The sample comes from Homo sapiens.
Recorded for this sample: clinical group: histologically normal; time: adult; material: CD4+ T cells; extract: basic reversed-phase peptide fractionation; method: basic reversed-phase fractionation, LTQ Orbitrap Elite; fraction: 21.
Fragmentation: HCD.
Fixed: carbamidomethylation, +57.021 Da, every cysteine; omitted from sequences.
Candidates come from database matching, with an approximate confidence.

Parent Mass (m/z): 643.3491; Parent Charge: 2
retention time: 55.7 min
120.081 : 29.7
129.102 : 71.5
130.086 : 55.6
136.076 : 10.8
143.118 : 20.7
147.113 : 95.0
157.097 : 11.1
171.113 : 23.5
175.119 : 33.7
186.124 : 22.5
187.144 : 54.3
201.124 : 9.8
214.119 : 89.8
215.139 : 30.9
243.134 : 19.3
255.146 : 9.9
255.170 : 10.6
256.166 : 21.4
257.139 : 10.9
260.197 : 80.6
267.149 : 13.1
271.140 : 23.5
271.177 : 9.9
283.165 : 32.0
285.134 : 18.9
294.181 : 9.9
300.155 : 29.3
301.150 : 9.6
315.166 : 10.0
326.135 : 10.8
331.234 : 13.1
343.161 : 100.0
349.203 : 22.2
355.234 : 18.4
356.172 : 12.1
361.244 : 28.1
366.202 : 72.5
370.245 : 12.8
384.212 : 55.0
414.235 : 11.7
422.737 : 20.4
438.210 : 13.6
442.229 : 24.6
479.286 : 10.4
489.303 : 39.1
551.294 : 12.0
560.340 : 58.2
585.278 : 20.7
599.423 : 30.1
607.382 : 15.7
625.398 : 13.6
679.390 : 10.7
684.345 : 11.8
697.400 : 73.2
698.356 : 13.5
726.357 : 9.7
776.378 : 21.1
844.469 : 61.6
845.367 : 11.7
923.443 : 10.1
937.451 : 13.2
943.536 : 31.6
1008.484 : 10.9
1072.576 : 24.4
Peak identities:
147.113 → y1 +K
260.197 → y2 +L
331.234 → y3 +A
489.303 → y5 +GT
560.340 → y6 +A
697.400 → y7 +H
349.203 → y7^2
844.469 → y8 +F
422.737 → y8^2
943.536 → y9 +V
1072.576 → y10 +E
214.119 → b2 +[Carbamyl]-GL
343.161 → b3 +E
442.229 → b4 +V
726.357 → b6 +FH
129.102 → y1-H2O
130.086 → y1-NH3
679.390 → y7-H2O
937.451 → b9-H2O
1008.484 → b10-H2O
186.124 → a2
315.166 → a3
414.235 → a4
215.139 → int(LE-CO)
243.134 → int(LE)
257.139 → int(FH-CO)
285.134 → int(FH)
301.150 → int(AGTA)
356.172 → int(FHA)
120.081 → imm(F)
First choice: [Carbamyl]-GLEVFHAGTALK
Estimated confidence: very strong
Modifications: carbamylation on the N-terminus | Mass error: +0.8 ppm | Matched intensity: 61% | Backbone bonds with an ion: 9 of 11 | Source protein: Trifunctional purine biosynthetic protein adenosine-3 (GART, P22102) | Precursor neutral mass: 1284.684 Da | Order not shown by the fragments: G1-L2, G8-T9